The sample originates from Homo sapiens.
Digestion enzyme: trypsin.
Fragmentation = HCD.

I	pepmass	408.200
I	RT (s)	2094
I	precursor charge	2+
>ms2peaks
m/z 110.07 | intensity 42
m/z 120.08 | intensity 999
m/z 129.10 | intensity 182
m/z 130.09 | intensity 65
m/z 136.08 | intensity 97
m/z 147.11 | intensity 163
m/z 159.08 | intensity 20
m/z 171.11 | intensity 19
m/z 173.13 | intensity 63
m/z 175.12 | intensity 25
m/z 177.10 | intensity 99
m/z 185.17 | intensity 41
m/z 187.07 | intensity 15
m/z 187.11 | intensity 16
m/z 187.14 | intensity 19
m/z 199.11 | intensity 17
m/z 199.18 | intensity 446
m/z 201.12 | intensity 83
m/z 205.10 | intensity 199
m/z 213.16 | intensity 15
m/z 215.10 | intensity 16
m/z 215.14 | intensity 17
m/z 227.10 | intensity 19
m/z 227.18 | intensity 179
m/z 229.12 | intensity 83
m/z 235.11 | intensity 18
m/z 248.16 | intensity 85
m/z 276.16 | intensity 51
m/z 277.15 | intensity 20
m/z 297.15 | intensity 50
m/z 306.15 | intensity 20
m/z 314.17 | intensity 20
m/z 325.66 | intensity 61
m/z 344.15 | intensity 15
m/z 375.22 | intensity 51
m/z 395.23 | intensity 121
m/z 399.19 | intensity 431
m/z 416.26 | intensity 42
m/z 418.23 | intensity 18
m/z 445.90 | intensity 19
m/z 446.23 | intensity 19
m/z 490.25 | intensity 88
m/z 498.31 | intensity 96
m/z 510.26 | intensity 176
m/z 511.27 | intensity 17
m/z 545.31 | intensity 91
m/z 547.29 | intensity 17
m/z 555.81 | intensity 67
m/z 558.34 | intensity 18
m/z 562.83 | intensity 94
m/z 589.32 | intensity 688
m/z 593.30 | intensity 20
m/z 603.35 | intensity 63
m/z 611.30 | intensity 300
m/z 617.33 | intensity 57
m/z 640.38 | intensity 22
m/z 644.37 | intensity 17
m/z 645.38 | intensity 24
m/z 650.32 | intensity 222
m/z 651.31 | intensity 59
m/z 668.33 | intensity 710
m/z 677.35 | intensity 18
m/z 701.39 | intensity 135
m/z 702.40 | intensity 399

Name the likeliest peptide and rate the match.
FGTN[+0.9840]FTK
P(correct): 99%

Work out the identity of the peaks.
147.11 -> y1 | 248.16 -> y2 | 395.23 -> y3 | 510.26 -> y4 | 611.30 -> y5 | 668.33 -> y6 | 205.10 -> b2 | 306.15 -> b3 | 129.10 -> y1-H2O | 130.09 -> y1-NH3 | 593.30 -> y5-H2O | 297.15 -> y5-H2O++ | 650.32 -> y6-H2O | 325.66 -> y6-H2O++ | 177.10 -> a2 | 399.19 -> precursor-H2O++ | 159.08 -> internal-GT | 120.08 -> immonium F